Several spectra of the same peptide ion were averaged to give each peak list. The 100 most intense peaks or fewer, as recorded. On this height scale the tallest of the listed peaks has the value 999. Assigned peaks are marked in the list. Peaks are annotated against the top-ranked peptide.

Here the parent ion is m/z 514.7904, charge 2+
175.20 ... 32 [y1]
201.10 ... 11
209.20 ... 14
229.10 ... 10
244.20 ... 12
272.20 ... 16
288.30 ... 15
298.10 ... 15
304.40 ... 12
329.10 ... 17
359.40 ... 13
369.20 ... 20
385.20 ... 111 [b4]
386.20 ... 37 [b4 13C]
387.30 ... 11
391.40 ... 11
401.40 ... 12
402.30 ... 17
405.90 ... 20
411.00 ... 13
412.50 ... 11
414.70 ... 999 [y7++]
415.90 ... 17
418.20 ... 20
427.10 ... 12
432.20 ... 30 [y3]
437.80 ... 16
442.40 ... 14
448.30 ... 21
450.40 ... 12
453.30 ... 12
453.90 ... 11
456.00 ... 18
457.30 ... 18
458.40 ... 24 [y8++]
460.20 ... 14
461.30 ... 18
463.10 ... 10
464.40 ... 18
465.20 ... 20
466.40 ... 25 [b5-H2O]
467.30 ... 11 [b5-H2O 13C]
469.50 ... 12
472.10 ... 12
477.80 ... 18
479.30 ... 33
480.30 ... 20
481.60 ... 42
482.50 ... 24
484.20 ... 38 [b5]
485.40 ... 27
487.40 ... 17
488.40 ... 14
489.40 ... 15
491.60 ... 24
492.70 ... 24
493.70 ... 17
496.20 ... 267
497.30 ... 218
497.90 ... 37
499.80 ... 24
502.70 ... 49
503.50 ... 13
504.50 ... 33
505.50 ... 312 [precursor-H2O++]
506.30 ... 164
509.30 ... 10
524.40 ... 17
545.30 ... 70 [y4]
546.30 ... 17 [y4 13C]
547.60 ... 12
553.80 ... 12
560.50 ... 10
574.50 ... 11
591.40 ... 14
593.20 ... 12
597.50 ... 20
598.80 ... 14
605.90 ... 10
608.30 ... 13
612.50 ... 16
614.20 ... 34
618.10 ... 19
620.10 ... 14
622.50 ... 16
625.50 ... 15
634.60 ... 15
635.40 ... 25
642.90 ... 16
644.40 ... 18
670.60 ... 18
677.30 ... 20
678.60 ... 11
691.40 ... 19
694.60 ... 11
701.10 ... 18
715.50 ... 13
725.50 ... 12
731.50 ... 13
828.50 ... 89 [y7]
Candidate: LSPSVLQER (almost certain)
Chemical formula: C44H77N13O15
Calculated monoisotopic mass: 1027.5662 Da
Share of listed intensity explained: 46%
Backbone bonds with an ion: 6 of 8
From protein: Putative general negative regulator of transcription C16C9.04c (SPAC16C9.04c, Q09818)
Residues: 355-363
Protein's organism: Schizosaccharomyces pombe
Order not shown by the fragments: P3-S4, Q7-E8

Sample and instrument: Sampled organism(s): Schizosaccharomyces pombe. Ions fragmented via CID. MS2 resolution: low (0.5 m/z tolerance).